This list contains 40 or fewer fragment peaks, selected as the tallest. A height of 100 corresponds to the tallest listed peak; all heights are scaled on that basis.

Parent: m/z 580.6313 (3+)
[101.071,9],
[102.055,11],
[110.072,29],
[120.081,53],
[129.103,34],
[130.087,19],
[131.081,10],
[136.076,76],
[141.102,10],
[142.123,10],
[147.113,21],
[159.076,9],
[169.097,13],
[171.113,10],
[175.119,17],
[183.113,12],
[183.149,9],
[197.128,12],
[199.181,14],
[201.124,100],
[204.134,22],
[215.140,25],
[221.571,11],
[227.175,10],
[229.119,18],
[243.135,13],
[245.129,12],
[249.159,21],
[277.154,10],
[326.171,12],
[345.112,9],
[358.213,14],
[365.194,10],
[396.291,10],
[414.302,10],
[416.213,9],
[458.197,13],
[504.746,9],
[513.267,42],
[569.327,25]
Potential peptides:
1) DLYILNHLMNPPN[Deamidated]GK, 0.90
Mods: deamidation on N13 | Mass error: +0.5 ppm | Intensity explained: 57% | Backbone bonds with an ion: 6 of 14 | Source protein: UTP--glucose-1-phosphate uridylyltransferase (UGP2, Q16851) | Residues: 260-274 | Protein's organism: Homo sapiens | Measured neutral mass: 1738.872 Da | Residues whose order the peaks leave open: D1-L2, Y3-N6, H7-N10, P12-N13
Peak identities: 110.072 (imm. H); 129.103 (y1-H2O); 130.087 (y1-NH3); 136.076 (imm. Y); 147.113 (y1); 199.181 (int(IL-CO)); 201.124 (a2); 204.134 (y2); 227.175 (int(IL)); 229.119 (b2); 249.159 (int(LY-CO)); 277.154 (int(LY)); 365.194 (int(LNH)); 416.213 (y4); 504.746 (y9++); 513.267 (y5)

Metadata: Taxon: Homo sapiens. Sample conditions: material: liver tissue; method: LC-MS/MS, Q Exactive HF. MS/MS fragmentation: HCD.